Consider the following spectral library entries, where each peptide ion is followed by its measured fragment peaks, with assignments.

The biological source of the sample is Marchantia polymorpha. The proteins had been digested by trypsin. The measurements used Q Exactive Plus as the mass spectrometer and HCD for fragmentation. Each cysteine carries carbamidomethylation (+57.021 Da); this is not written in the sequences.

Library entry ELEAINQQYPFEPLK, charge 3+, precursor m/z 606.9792
1067.623 Th, 3
1021.526 Th, 16 "y8"
1004.501 Th, 8 "y8-NH3"
1002.449 Th, 10
954.373 Th, 5
909.440 Th, 4
893.474 Th, 34 "y7"
875.455 Th, 3
860.390 Th, 19
855.368 Th, 3
811.867 Th, 22
805.456 Th, 18
802.851 Th, 3
762.330 Th, 26
752.387 Th, 6
730.411 Th, 100 "y6"
690.426 Th, 8
651.345 Th, 8
633.359 Th, 9 "y5"
584.307 Th, 6 "internal-PFEPL"
577.345 Th, 37
573.933 Th, 9
556.299 Th, 12 "b5"
538.260 Th, 20
510.287 Th, 3
486.289 Th, 6 "y4"
471.225 Th, 4 "internal-PFEP"
468.280 Th, 10 "y4-H2O"
465.255 Th, 3
464.260 Th, 21
462.269 Th, 4
445.192 Th, 6
443.213 Th, 14 "b4"
427.228 Th, 4 "internal-AINQ"
425.201 Th, 25 "b4-H2O"
420.330 Th, 3
417.197 Th, 4
407.192 Th, 4
399.705 Th, 4
393.224 Th, 5
374.171 Th, 14 "internal-PFE"
372.174 Th, 7 "b3"
371.166 Th, 12 "internal-NQQ"
365.709 Th, 29 "y6 2+"
357.249 Th, 57 "y3"
356.192 Th, 4 "internal-INQ"
354.170 Th, 23
344.187 Th, 4
339.238 Th, 4 "y3-H2O"
337.113 Th, 6
335.675 Th, 5
332.107 Th, 20
326.169 Th, 4
322.187 Th, 4
316.195 Th, 3
314.169 Th, 4 "internal-LEA"
314.098 Th, 12
262.150 Th, 9
260.196 Th, 3 "y2"
260.133 Th, 4
245.128 Th, 6 "internal-PF"
243.133 Th, 12 "b2"
243.108 Th, 13 "internal-NQ"
240.098 Th, 5
239.092 Th, 4
229.154 Th, 5
229.118 Th, 4
228.134 Th, 4 "internal-IN"
226.082 Th, 10
225.122 Th, 20 "b2-H2O"
217.134 Th, 7 "internal-PF-CO"
217.081 Th, 8
215.138 Th, 28 "a2"
213.159 Th, 5
211.143 Th, 8 "internal-PL"
201.123 Th, 6
201.086 Th, 16 "internal-EA"
199.070 Th, 9
197.128 Th, 40
193.144 Th, 3
189.086 Th, 11
187.145 Th, 3
185.165 Th, 14
185.129 Th, 3 "internal-AI"
183.149 Th, 5 "internal-PL-CO"
175.119 Th, 9
169.133 Th, 15
157.133 Th, 5 "internal-AI-CO"
147.113 Th, 20 "y1"
144.065 Th, 7
141.066 Th, 3
136.075 Th, 80 "Y immonium"
132.077 Th, 5
130.086 Th, 6 "y1-NH3"
129.102 Th, 8 "y1-H2O"
129.066 Th, 6
120.081 Th, 13 "F immonium"
119.049 Th, 4
102.055 Th, 15 "a1"
101.071 Th, 13 "Q immonium"
Confidence in the match: 0.99